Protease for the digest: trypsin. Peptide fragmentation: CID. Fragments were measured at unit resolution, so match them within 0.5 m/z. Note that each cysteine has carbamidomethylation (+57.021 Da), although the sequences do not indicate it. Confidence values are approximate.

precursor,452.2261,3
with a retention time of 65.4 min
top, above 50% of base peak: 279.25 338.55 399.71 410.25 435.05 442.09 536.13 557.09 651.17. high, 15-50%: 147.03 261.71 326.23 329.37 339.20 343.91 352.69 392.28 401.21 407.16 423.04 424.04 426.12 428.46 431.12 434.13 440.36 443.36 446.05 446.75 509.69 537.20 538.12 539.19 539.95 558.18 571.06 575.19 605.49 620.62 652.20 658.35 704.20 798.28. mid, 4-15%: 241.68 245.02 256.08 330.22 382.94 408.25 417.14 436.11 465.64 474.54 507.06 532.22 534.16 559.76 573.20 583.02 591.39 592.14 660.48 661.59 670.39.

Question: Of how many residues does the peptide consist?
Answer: 11 residues long.

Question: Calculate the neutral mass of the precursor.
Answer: M = (m/z − 1.00728) × 3 = 1353.656 Da.

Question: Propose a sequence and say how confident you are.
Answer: DGRIDFDEFLK
Confidence: 99%

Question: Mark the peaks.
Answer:
m/z 147.03: y_1
m/z 279.25: b_5++
m/z 326.23: y_5++
m/z 352.69: b_6++
m/z 399.71: y_6++
m/z 407.16: y_3
m/z 408.25: y_3 13C
m/z 410.25: b_7++
m/z 442.09: b_4
m/z 446.05: precursor-H2O+++
m/z 465.64: b_8-H2O++
m/z 474.54: b_8++
m/z 536.13: y_4
m/z 537.20: y_4 13C
m/z 557.09: b_5
m/z 558.18: b_5 13C
m/z 592.14: y_9++
m/z 651.17: y_5
m/z 704.20: b_6
m/z 798.28: y_6

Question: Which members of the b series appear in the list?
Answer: b4, b5, b6, b7 and b8.

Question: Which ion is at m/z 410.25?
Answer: For m/z 410.25, the assignment is b_7++: the first 7 residues (DGRIDFD), charge 2+.

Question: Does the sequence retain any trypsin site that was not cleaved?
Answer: 1 missed, following R3.